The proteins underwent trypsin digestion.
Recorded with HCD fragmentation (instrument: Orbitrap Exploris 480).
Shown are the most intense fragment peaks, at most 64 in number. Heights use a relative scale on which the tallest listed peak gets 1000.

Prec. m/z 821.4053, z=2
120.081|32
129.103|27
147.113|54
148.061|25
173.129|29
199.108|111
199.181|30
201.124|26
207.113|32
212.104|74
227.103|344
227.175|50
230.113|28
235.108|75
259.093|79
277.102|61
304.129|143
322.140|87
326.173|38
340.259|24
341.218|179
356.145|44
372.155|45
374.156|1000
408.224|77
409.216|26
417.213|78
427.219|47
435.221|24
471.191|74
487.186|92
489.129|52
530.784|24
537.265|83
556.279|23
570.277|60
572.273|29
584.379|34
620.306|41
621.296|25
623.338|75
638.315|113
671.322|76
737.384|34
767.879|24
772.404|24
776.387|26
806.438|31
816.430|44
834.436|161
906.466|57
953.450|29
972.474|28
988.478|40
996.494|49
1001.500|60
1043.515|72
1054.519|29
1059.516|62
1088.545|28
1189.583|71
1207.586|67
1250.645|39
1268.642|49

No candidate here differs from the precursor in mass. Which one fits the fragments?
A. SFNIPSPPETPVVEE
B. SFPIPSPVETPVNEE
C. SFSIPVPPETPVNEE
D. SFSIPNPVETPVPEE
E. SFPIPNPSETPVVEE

Option D. Compare the matched b and y ions: 4 for A, 3 for B, 6 for C, 11 for D and 3 for E.

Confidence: very strong
Fragment matches: 374.156 = y3, 227.103 = PE internal, 304.129 = b3-H2O, 638.315 = PNPVET internal, 199.108 = TP internal, 322.140 = b3, 537.265 = PNPVE internal, 259.093 = y2-H2O, 417.213 = b4-H2O, 408.224 = PNPV internal, 671.322 = y6, 235.108 = b2, 623.338 = PVETPV internal, 212.104 = PN internal, 1189.583 = y11-H2O, 1207.586 = y11, 277.102 = y2, 570.277 = y5, 1268.642 = b12, 996.494 = y9, 427.219 = PVET internal, 356.145 = y3-H2O, 1250.645 = b12-H2O, 326.173 = PVE internal, 120.081 = imm. F, 207.113 = a2, 173.129 = SI-CO internal, 1054.519 = b10-H2O, 201.124 = SI internal, 148.061 = y1, 435.221 = b4